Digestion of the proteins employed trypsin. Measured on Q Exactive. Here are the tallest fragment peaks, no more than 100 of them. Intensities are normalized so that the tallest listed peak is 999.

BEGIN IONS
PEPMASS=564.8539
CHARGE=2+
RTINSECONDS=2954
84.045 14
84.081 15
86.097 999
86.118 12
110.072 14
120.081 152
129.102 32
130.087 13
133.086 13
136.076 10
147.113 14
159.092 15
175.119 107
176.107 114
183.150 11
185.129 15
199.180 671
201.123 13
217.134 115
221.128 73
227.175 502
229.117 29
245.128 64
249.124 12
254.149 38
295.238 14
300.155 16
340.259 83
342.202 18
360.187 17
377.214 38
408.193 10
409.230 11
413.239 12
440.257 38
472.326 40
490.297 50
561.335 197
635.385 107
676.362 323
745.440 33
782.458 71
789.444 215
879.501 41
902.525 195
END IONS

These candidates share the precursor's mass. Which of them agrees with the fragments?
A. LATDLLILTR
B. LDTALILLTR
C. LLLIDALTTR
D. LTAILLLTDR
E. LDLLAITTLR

Choice C, LLLIDALTTR. Per candidate, the matched b and y ions number 2 for A, 2 for B, 9 for C, 1 for D and 4 for E.

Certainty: 99%
Peak identities: 175.119 = y1, 377.214 = y3, 490.297 = y4, 561.335 = y5, 676.362 = y6, 789.444 = y7, 902.525 = y8, 227.175 = b2, 340.259 = b3, 360.187 = y3-NH3, 199.180 = a2, 185.129 = int(AL), 201.123 = int(ID-CO), 229.117 = int(ID), 300.155 = int(IDA), 342.202 = int(LID), 413.239 = int(LIDA), 86.097 = imm. L/I